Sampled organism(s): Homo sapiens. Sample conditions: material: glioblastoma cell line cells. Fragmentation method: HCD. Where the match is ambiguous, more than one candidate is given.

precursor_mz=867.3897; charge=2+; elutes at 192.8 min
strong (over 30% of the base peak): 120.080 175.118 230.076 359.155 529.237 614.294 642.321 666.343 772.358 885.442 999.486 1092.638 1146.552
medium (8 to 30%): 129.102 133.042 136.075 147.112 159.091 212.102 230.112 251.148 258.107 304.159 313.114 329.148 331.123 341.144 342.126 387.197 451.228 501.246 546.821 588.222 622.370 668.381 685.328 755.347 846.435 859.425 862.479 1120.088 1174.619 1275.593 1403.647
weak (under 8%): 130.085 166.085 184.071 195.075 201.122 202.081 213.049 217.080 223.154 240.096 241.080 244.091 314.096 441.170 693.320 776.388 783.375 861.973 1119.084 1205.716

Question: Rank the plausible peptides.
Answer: NDTQEFNLSAYFER (secure, 99%)

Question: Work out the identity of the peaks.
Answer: {"F immonium": 120.080, "Y immonium": 136.075, "y1": 175.118, "int. LS": 201.122, "a2": 202.081, "int. TQ-H2O": 212.102, "b2-NH3": 213.049, "int. DT": 217.080, "b2": 230.076, "int. TQ": 230.112, "int. QE-H2O": 240.096, "int. QE": 258.107, "y2": 304.159, "b3-H2O": 313.114, "b3-NH3": 314.096, "b3": 331.123, "int. TQE-H2O": 341.144, "int. TQE": 359.155, "b4-H2O": 441.170, "y3": 451.228, "b5": 588.222, "y4": 614.294, "y5": 685.328, "y11-H2O++": 693.320, "y6": 772.358, "y7": 885.442, "y8": 999.486, "y9": 1146.552, "y10": 1275.593, "y11": 1403.647}

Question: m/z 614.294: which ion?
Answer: Ion y4 is the peak at m/z 614.294: the last 4 residues (YFER), charge 1+.

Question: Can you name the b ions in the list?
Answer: b2, b3 and b5.